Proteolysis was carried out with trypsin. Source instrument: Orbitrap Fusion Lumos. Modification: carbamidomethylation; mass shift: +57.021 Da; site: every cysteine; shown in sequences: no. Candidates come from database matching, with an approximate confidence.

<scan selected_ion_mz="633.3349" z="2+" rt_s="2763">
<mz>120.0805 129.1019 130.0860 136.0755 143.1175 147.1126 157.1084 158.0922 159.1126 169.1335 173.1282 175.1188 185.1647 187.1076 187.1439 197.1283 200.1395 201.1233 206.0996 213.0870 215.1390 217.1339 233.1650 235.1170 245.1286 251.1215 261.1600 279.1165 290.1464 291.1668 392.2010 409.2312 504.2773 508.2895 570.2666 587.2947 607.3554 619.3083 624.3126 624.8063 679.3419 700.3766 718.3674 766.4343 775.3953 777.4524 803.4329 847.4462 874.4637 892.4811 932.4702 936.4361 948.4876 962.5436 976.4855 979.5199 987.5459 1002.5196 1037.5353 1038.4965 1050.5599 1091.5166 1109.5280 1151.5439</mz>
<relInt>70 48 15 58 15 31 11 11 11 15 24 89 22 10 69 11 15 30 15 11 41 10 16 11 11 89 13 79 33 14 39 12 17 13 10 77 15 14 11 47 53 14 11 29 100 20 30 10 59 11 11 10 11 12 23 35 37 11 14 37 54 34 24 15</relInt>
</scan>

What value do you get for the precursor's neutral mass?
In daltons, 1264.655, from (m/z − 1.00728) × 2.

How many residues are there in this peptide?
Its length is 12 residues.

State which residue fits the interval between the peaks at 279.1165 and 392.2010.
The spacing of 113.0845 matches leucine or isoleucine (L/I), whose residue mass is 113.0841.

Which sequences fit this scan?
MFLVGVDNVGSK
Assignment confidence: 99%

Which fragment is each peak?
775.3953 → y8
251.1215 → a2
279.1165 → b2
120.0805 → Imm-F
874.4637 → y9
129.1019 → y1-H2O
392.2010 → b3
987.5459 → y10
147.1126 → y1
504.2773 → y5
130.0860 → y1-NH3
619.3083 → y6
291.1668 → y3
718.3674 → y7

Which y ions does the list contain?
y1, y3, y5, y6, y7, y8, y9 and y10.

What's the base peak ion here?
The signal at m/z 775.3953 corresponds to y8, namely the last 8 residues (GVDNVGSK), charge 1+.

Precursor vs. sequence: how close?
The mass error is +5.3 ppm, as the calculated m/z is 633.3316.

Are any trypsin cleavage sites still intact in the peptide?
None present.